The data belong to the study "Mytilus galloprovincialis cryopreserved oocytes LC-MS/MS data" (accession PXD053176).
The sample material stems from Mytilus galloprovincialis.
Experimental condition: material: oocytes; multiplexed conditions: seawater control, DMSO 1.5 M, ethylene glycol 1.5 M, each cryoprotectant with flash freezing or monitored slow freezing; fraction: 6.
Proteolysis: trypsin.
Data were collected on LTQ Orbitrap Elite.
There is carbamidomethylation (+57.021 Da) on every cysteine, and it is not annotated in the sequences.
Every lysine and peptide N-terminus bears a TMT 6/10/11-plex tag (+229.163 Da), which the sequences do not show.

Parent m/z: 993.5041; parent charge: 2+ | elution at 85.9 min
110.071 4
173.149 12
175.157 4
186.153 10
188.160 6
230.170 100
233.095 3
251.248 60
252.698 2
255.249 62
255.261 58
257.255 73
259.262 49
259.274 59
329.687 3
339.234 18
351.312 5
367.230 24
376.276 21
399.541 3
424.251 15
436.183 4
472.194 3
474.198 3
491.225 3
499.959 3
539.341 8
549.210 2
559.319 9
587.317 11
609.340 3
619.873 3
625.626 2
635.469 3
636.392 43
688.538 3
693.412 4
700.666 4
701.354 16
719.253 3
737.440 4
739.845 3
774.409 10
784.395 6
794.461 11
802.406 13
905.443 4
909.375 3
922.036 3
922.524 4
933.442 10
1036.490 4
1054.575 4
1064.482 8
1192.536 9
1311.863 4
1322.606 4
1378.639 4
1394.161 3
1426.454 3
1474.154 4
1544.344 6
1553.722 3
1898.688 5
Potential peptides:
- HGYNTMMQGTPYK - 99%
PTMs: only the fixed ones
Elemental formula: C82[13C]8H138N20[15N]2O24S2
Calculated mass: 1984.9905 Da
Error: +1.6 ppm
Intensity explained: 41%
Bond coverage: 12 of 12
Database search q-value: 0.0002
Measured neutral mass: 1984.994 Da
Interpreted peaks: 376.276 -> y1 +K, 539.341 -> y2 +Y, 636.392 -> y3 +P, 737.440 -> y4 +T, 794.461 -> y5 +G, 922.524 -> y6 +Q, 367.230 -> b1 +H, 424.251 -> b2 +G, 587.317 -> b3 +Y, 701.354 -> b4 +N, 802.406 -> b5 +T, 933.442 -> b6 +M, 1064.482 -> b7 +M, 1192.536 -> b8 +Q, 784.395 -> b5-18, 339.234 -> a1, 559.319 -> a3, 774.409 -> a5, 1036.490 -> a7, 436.183 -> internal GYNT, 110.071 -> imm(H), 230.170 -> intact tag